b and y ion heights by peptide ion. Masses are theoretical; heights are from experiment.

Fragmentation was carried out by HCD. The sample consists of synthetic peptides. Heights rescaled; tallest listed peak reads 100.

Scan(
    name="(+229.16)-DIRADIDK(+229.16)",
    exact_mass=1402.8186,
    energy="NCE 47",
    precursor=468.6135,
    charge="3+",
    productMz=np.array([307.69,343.21,345.20,376.28,400.73,458.28,491.30,514.78,530.32,604.39,719.41,790.45,800.45]),
    rel_int=np.array([18,2,100,54,36,23,33,7,12,11,3,6,3]),
    annotation=["b(3)++","b(4)++","b(1)","y(1)","b(5)++","b(2)","y(2)","b(7)++","y(7)++","y(3)","y(4)","y(5)","b(5)"]
)

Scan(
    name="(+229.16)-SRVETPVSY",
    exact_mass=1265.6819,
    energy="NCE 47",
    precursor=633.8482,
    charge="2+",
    productMz=np.array([182.08,269.11,317.20,351.21,401.73,450.26,473.30,499.80,572.37,701.41,802.46,899.51,950.49]),
    rel_int=np.array([100,30,16,88,15,18,32,8,14,51,18,8,5]),
    annotation=["y(1)","y(2)","b(1)","b(4)++","b(5)++","b(6)++","b(2)","b(7)++","b(3)","b(4)","b(5)","b(6)","y(8)"]
)

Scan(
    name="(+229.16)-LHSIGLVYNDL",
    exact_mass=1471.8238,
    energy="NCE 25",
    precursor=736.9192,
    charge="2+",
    productMz=np.array([132.10,247.13,343.25,361.17,369.23,425.77,475.31,480.31,524.24,556.84,567.35,613.86,623.30,671.37,680.43,850.53,949.60,1112.67]),
    rel_int=np.array([3,14,7,24,32,92,100,16,34,29,16,36,11,95,31,52,72,23]),
    annotation=["y(1)","y(2)","b(1)","y(3)","b(5)++","b(6)++","b(7)++","b(2)","y(4)","b(8)++","b(3)","b(9)++","y(5)","b(10)++","b(4)","b(6)","b(7)","b(8)"]
)

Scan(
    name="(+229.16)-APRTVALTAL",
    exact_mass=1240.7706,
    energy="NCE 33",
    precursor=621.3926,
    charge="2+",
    productMz=np.array([132.10,203.14,301.21,304.19,377.74,413.26,417.27,469.80,520.33,555.85,754.48,825.51,938.60,941.58,1039.65,1110.68]),
    rel_int=np.array([11,22,21,8,5,10,1,22,77,100,2,6,13,19,11,4]),
    annotation=["y(1)","y(2)","b(1)","y(3)","b(5)++","b(6)++","y(4)","b(7)++","b(8)++","b(9)++","b(5)","b(6)","b(7)","y(9)","b(8)","b(9)"]
)

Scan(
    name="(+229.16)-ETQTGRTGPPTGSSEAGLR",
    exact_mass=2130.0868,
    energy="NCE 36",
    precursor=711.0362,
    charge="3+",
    productMz=np.array([175.12,288.20,345.22,359.21,416.26,451.75,460.26,487.75,502.27,530.78,536.28,545.30,564.79,579.31,588.32,627.84,632.34,678.36,689.37,693.36,706.87,719.37,721.87,746.39,750.39,772.39,776.39,793.90,836.42,858.42,877.44,886.95,893.94,922.45,974.49,978.99,1071.54,1128.56,1229.61]),
    rel_int=np.array([63,3,6,34,62,34,9,9,6,19,51,3,4,4,21,3,6,10,18,3,15,9,9,12,18,15,25,18,19,100,19,65,28,93,66,47,35,34,31]),
    annotation=["y(1)","y(2)","y(3)","b(1)","y(4)","b(6)++","b(2)","y(10)++","b(7)++","b(8)++","y(11)++","y(5)","y(12)++","b(9)++","b(3)","b(10)++","y(6)","b(11)++","b(4)","y(14)++","b(12)++","y(7)","y(15)++","b(5)","b(13)++","y(16)++","y(8)","b(14)++","y(17)++","b(15)++","y(9)","y(18)++","b(16)++","b(17)++","y(10)","b(18)++","y(11)","y(12)","y(13)"]
)

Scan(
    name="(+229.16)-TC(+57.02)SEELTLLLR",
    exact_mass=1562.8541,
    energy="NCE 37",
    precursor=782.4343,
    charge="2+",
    productMz=np.array([175.12,288.20,331.22,401.29,491.25,514.37,578.28,615.42,707.32,728.50,836.37,857.55,949.45,986.59,1050.50,1073.62,1163.58,1233.65,1276.67,1389.75]),
    rel_int=np.array([100,12,31,11,16,9,10,9,33,25,68,20,34,9,54,17,32,30,19,15]),
    annotation=["y(1)","y(2)","b(1)","y(3)","b(2)","y(4)","b(3)","y(5)","b(4)","y(6)","b(5)","y(7)","b(6)","y(8)","b(7)","y(9)","b(8)","y(10)","b(9)","b(10)"]
)

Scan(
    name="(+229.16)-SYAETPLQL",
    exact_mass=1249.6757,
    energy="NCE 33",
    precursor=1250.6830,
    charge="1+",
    productMz=np.array([260.16,317.20,470.30,480.27,551.30,571.34,680.35,781.39,878.45,991.53,1119.59]),
    rel_int=np.array([8,16,12,23,32,4,89,100,4,22,16]),
    annotation=["y(2)","b(1)","y(4)","b(2)","b(3)","y(5)","b(4)","b(5)","b(6)","b(7)","b(8)"]
)

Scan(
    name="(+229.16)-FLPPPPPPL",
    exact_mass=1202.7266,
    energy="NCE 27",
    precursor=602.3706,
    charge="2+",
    productMz=np.array([229.15,326.21,377.24,423.26,490.32,520.31,587.38,617.37,684.43,714.42,781.48,878.53]),
    rel_int=np.array([13,100,10,85,92,36,54,8,23,18,8,8]),
    annotation=["y(2)","y(3)","b(1)","y(4)","b(2)","y(5)","b(3)","y(6)","b(4)","y(7)","b(5)","b(6)"]
)

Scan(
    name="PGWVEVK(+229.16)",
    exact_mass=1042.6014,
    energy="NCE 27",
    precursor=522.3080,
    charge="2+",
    productMz=np.array([155.08,341.16,352.23,376.28,440.23,445.27,475.34,569.27,604.39,668.34,703.46,889.53,946.56]),
    rel_int=np.array([11,70,2,53,34,12,52,22,100,8,44,6,10]),
    annotation=["b(2)","b(3)","y(4)++","y(1)","b(4)","y(5)++","y(2)","b(5)","y(3)","b(6)","y(4)","y(5)","y(6)"]
)

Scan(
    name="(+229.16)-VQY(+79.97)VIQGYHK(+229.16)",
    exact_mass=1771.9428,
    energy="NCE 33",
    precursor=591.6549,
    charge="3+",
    productMz=np.array([257.17,329.24,338.70,367.21,376.28,431.24,457.30,487.78,513.33,537.32,658.83,676.40,699.34,700.33,722.86,733.42,799.40,861.48,912.48,974.56,1040.54,1097.56,1260.62]),
    rel_int=np.array([100,15,24,67,84,19,23,8,84,2,1,16,4,43,1,51,62,10,37,4,12,10,6]),
    annotation=["y(2)++","b(1)","y(3)++","y(4)++","y(1)","y(5)++","b(2)","y(6)++","y(2)","y(7)++","y(8)++","y(3)","b(9)++","b(3)","y(9)++","y(4)","b(4)","y(5)","b(5)","y(6)","b(6)","b(7)","b(8)"]
)

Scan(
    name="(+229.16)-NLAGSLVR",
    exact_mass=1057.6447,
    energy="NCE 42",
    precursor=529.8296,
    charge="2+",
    productMz=np.array([175.12,274.19,344.21,387.27,457.30,474.30,528.33,531.32,585.36,602.36,672.39,715.45,785.47]),
    rel_int=np.array([100,7,37,3,19,2,13,6,19,10,37,7,11]),
    annotation=["y(1)","y(2)","b(1)","y(3)","b(2)","y(4)","b(3)","y(5)","b(4)","y(6)","b(5)","y(7)","b(6)"]
)

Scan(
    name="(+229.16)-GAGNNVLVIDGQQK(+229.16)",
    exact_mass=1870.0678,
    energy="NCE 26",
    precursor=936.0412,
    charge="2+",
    productMz=np.array([287.19,358.23,376.28,415.25,504.33,529.29,632.39,643.34,689.41,742.40,804.44,855.49,917.53,954.56,1016.59,1067.64,1129.68,1182.67,1342.79,1456.83,1495.81,1513.85,1584.89]),
    rel_int=np.array([6,10,49,5,13,9,3,15,100,29,26,25,37,19,11,9,10,29,2,1,3,4,1]),
    annotation=["b(1)","b(2)","y(1)","b(3)","y(2)","b(4)","y(3)","b(5)","y(4)","b(6)","y(5)","b(7)","y(6)","b(8)","y(7)","b(9)","y(8)","b(10)","y(10)","y(11)","b(13)","y(12)","y(13)"]
)